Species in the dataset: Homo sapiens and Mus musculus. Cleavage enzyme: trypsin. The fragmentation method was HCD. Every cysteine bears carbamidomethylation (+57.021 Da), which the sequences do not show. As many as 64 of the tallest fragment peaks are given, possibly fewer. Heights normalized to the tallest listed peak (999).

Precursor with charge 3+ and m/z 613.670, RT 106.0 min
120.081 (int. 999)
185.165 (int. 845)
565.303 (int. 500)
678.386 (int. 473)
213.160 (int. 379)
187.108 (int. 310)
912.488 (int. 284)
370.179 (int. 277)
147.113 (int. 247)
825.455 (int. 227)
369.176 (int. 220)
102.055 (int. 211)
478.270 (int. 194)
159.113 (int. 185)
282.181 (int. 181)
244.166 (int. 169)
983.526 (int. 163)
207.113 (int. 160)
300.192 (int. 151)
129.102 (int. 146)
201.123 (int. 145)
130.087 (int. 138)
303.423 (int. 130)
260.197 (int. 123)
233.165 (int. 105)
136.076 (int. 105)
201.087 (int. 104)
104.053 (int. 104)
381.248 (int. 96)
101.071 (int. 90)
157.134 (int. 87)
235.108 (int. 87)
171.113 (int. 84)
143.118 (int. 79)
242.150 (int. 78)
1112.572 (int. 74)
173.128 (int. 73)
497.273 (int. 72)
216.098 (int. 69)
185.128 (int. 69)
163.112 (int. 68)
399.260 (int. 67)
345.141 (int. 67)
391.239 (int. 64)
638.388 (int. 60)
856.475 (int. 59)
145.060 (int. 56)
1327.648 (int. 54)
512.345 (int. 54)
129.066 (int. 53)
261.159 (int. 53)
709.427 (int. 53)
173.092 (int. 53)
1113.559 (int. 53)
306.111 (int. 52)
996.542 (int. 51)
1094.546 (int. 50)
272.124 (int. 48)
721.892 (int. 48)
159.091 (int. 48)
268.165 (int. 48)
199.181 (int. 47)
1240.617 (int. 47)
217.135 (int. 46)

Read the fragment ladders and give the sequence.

The precursor, m/z 613.670 with charge state 3+, has neutral mass 1837.988 Da.

Reading the y ions from the C-terminus, with water plus a proton (19.018) as the start:
y1 147.113: +128.095 = K
y2 260.197: +113.084 = L/I
y3 391.239: +131.042 = M
y4 478.270: +87.031 = S
y5 565.303: +87.033 = S
y6 678.386: +113.083 = L/I
y7 825.455: +147.069 = F
y8 912.488: +87.033 = S
y9 983.526: +71.038 = A
y10 1112.572: +129.046 = E
y? 1240.617: +128.045 = a gap that could be Q, or A + G
y? 1327.648: +87.031 = S
From the end of the y ladder to the whole peptide (MH+): 511.35 = an unassigned stretch

b-ion ladder, read starting at the N-terminus, from a single proton (1.007):
b2 213.160: +212.153 = a gap that could be L/I + V
b3 300.192: +87.032 = S
b4 399.260: +99.068 = V
b5 512.345: +113.085 = L/I
b? 856.475: +344.130 = an unassigned stretch

Sequence with mass gaps: {212.153}SVLS{128.045}EASFLSSMLK. Any L could be I.

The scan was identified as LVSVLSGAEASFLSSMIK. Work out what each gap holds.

The gap of 212.153 is LV, calculated 212.152.
The gap of 128.045 is GA, calculated 128.059.
The peptide's calculated mass is 1837.986 Da.

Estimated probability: 0.99
Fragment annotation: [(101.07, "internal GA-28"), (102.06, "Imm-E"), (104.05, "Imm-M"), (120.08, "Imm-F"), (129.07, "internal GA"), (129.10, "y1-18"), (130.09, "y1-17"), (145.06, "internal SG"), (147.11, "y1"), (159.11, "internal VS-28"), (173.09, "internal AE-28"), (173.13, "internal LS-28"), (185.17, "a2"), (187.11, "internal VS"), (201.09, "internal AE"), (201.12, "internal LS"), (207.11, "internal SF-28"), (213.16, "b2"), (216.10, "internal SGA"), (233.17, "internal FL-28"), (235.11, "internal SF"), (260.20, "y2"), (261.16, "internal FL"), (272.12, "internal AEA"), (282.18, "b3-18"), (300.19, "b3"), (306.11, "internal SSM"), (345.14, "internal SGAE"), (381.25, "b4-18"), (391.24, "y3"), (399.26, "b4"), (478.27, "y4"), (512.35, "b5"), (565.30, "y5"), (638.39, "b7-18"), (678.39, "y6"), (709.43, "b8-18"), (825.46, "y7"), (856.48, "b9"), (912.49, "y8"), (983.53, "y9"), (996.54, "b11-18"), (1112.57, "y10"), (1240.62, "y12"), (1327.65, "y13")]